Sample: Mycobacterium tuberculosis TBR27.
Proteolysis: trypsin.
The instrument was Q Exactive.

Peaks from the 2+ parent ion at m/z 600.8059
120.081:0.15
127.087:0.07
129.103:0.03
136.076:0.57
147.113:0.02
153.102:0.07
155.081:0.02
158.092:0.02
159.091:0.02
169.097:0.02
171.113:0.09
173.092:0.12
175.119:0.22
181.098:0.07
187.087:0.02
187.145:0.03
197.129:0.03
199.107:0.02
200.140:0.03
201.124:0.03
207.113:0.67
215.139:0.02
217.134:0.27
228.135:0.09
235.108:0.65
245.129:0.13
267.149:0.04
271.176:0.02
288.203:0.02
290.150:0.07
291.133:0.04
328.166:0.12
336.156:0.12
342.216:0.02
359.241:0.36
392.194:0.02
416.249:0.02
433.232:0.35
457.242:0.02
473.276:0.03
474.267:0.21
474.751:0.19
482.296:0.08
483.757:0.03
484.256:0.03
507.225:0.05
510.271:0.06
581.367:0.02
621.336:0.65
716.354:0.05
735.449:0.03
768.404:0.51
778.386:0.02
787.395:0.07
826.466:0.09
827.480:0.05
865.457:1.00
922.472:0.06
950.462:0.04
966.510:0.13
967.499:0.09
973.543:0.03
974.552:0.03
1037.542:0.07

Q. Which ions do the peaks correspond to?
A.
ion	m/z
y1 +R	175.12
y2 +L	288.20
y3 +A	359.24
y4 +D	474.27
y5 +F	621.34
y6 +F	768.40
y7 +P	865.46
y7++	433.23
y8 +T	966.51
y8++	483.76
y9 +A	1037.54
b2 +YA	235.11
b3 +T	336.16
y1-NH3	158.09
y2-NH3	271.18
y3-NH3	342.22
y4-NH3	457.24
y8-H2O++	474.75
y9-H2O++	510.27
a2	207.11
internal-AT-H2O	155.08
internal-TP-CO	171.11
internal-AT	173.09
internal-TP-H2O	181.10
internal-TP	199.11
internal-PF-CO	217.13
internal-PF	245.13
internal-PFF	392.19
internal-PFFD	507.23
F immonium	120.08
Y immonium	136.08
y8++ 13C	484.26
y8 13C	967.50

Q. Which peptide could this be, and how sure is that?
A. {"YATPFFDALR": "very high"}

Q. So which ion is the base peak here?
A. The annotation at m/z 865.457 is y7, which stands for the last 7 residues (PFFDALR), charge 1+.